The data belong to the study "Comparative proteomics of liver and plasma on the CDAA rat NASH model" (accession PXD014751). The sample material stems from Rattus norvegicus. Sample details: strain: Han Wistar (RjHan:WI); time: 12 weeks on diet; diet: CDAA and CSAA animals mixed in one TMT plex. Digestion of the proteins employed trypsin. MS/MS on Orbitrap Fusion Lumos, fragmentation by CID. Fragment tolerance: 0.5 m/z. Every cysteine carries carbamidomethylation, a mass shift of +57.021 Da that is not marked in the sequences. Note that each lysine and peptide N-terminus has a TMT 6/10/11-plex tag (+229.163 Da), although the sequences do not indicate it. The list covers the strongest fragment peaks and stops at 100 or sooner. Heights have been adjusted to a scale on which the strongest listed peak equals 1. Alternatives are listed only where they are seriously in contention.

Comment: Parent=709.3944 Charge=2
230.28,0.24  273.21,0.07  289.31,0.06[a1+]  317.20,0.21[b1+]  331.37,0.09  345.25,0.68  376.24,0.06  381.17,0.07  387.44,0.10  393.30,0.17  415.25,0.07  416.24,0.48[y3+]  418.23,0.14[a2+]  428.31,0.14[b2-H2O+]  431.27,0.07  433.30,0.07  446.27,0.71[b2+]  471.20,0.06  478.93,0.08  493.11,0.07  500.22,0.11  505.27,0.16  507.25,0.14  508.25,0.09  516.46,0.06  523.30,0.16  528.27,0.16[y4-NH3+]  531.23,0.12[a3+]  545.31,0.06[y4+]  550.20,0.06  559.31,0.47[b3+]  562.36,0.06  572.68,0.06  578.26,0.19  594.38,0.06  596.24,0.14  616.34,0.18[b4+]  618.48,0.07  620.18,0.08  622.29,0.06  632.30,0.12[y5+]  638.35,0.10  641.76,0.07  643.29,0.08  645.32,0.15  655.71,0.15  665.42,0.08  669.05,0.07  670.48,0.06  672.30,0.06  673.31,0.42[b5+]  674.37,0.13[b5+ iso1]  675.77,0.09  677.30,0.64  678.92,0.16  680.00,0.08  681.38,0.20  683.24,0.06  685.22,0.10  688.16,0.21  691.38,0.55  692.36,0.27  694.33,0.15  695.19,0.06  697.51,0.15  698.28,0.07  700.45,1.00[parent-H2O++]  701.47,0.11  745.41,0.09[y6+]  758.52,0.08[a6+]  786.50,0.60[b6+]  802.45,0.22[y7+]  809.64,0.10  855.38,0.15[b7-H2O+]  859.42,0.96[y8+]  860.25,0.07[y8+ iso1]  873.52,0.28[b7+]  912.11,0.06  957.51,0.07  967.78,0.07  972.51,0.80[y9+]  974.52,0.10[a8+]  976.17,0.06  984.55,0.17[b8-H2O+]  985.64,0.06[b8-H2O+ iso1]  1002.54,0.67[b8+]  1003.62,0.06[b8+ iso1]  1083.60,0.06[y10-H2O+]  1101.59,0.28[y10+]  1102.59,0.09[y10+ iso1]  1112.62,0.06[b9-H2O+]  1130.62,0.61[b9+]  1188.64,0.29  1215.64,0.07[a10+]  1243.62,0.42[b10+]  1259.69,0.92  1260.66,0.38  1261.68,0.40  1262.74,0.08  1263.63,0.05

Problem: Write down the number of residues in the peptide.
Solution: A total of 11 residues.

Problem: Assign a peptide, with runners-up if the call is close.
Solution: SEIGGLSEQIR
Certainty: secure, 99%

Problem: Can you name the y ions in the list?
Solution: y3, y4, y5, y6, y7, y8, y9 and y10.

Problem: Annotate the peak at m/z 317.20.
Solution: m/z 317.20, ion b1+, the first residue (S), charge 1+.

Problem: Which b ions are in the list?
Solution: b1, b2, b3, b4, b5, b6, b7, b8, b9 and b10.